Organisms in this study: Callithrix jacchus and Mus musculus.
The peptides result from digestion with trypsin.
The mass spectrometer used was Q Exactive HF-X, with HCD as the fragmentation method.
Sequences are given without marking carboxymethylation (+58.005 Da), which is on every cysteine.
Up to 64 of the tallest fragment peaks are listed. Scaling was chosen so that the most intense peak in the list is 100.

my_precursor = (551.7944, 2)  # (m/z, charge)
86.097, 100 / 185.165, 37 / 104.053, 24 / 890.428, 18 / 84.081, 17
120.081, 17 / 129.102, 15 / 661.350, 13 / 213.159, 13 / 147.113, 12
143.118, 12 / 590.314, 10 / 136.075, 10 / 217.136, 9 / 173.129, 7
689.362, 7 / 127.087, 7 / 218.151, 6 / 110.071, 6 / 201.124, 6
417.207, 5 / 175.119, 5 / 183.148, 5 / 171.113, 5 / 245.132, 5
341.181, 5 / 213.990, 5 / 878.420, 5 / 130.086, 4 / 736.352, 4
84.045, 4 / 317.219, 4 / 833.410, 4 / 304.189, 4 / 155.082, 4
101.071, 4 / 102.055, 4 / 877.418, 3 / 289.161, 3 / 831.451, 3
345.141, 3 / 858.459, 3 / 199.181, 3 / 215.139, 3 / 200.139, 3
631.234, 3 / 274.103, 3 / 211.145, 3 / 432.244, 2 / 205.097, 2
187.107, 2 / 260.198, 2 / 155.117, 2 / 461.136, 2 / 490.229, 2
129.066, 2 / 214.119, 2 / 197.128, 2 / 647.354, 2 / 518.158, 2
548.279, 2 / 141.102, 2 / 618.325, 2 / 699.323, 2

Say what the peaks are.
84.081: imm. K-NH3 | 86.097: imm. L/I | 127.087: int. GP-CO | 129.102: y1-H2O | 130.086: y1-NH3 | 143.118: int. LG-CO | 147.113: y1 | 155.082: int. GP | 171.113: int. LG | 185.165: a2 | 213.159: b2 | 260.198: y2 | 417.207: y7++ | 461.136: int. PCSD | 736.352: y6 | 833.410: y7 | 890.428: y8

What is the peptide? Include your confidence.
VLGPCSDILK
Certainty: high, 99%

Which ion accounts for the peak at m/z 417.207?
Peak at m/z 417.207, assigned y7++: the last 7 residues (PCSDILK), charge 2+.

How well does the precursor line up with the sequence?
The mass error is +0.2 ppm, as the calculated m/z is 551.7943.

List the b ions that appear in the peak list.
b2.

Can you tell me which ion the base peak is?
m/z 86.097 is due to imm. L/I, that is, the immonium ion of leucine or isoleucine.